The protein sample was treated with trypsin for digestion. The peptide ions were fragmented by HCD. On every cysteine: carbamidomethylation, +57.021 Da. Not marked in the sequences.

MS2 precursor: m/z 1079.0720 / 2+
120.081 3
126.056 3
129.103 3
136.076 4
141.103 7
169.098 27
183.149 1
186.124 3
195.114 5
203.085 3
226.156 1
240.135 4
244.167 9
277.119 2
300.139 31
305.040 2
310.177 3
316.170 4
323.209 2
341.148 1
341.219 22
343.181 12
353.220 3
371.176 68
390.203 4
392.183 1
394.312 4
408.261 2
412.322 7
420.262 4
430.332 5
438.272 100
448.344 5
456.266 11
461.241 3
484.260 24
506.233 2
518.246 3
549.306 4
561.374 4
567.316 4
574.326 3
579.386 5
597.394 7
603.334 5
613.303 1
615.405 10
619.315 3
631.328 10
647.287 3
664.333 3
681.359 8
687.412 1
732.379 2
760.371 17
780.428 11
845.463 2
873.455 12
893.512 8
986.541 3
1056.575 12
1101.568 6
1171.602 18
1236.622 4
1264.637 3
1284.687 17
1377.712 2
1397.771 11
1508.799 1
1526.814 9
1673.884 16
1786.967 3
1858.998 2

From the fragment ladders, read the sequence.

For precursor m/z 1079.0720 and charge 2+: neutral mass 2156.129 Da.

y series, reading in from the C-terminus, initial value water plus a proton (19.018):
y2 244.167: +225.149 = tentatively K + P, order unknown
y3 341.219: +97.052 = P
y4 438.272: +97.053 = P
y5 567.316: +129.044 = E
y6 681.359: +114.043 = N
y7 780.428: +99.069 = V
y8 893.512: +113.084 = L/I
y9 1056.575: +163.063 = Y
y10 1171.602: +115.027 = D
y11 1284.687: +113.085 = L/I
y12 1397.771: +113.084 = L/I
y13 1526.814: +129.043 = E
y14 1673.884: +147.070 = F
y15 1786.967: +113.083 = L/I
MH+ exceeds the last y ion by 370.17, corresponding to residues not identified by this step

b series | from N-terminus | start H+ (1.007):
b2 169.098: +168.091 = tentatively A + P, order unknown
b3 300.139: +131.041 = M
b4 371.176: +71.037 = A
b5 484.260: +113.084 = L/I
b6 631.328: +147.068 = F
b7 760.371: +129.043 = E
b8 873.455: +113.084 = L/I
b9 986.541: +113.086 = L/I
b10 1101.568: +115.027 = D
b11 1264.637: +163.069 = Y
b12 1377.712: +113.075 = L/I

What the steps support is <168.091>MALFELLDYLVNEPP<225.149>; they leave the rest open. L = Leu or Ile.

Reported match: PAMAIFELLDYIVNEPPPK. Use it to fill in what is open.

PA weighs 168.090, for the gap of 168.091.
PK weighs 225.148, for the gap of 225.149.
Total: 2156.123 Da calculated, 2156.129 Da from the precursor.

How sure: 0.99
Matched peaks:
* 120.081 = immonium F
* 129.103 = y1-H2O
* 136.076 = immonium Y
* 141.103 = a2
* 169.098 = b2
* 195.114 = int PP
* 203.085 = int AM
* 226.156 = y2-H2O
* 244.167 = y2
* 277.119 = int FE
* 300.139 = b3
* 316.170 = int MAI
* 323.209 = y3-H2O
* 341.148 = int NEP
* 341.219 = y3
* 343.181 = a4
* 371.176 = b4
* 390.203 = int IFE
* 392.183 = int LDY
* 420.262 = y4-H2O
* 438.272 = y4
* 456.266 = a5
* 461.241 = int AIFE
* 484.260 = b5
* 549.306 = y5-H2O
* 567.316 = y5
* 603.334 = a6
* 631.328 = b6
* 664.333 = y6-NH3
* 681.359 = y6
* 732.379 = a7
* 760.371 = b7
* 780.428 = y7
* 845.463 = a8
* 873.455 = b8
* 893.512 = y8
* 986.541 = b9
* 1056.575 = y9
* 1101.568 = b10
* 1171.602 = y10
* 1264.637 = b11
* 1284.687 = y11
* 1377.712 = b12
* 1397.771 = y12
* 1508.799 = y13-H2O
* 1526.814 = y13
* 1673.884 = y14
* 1786.967 = y15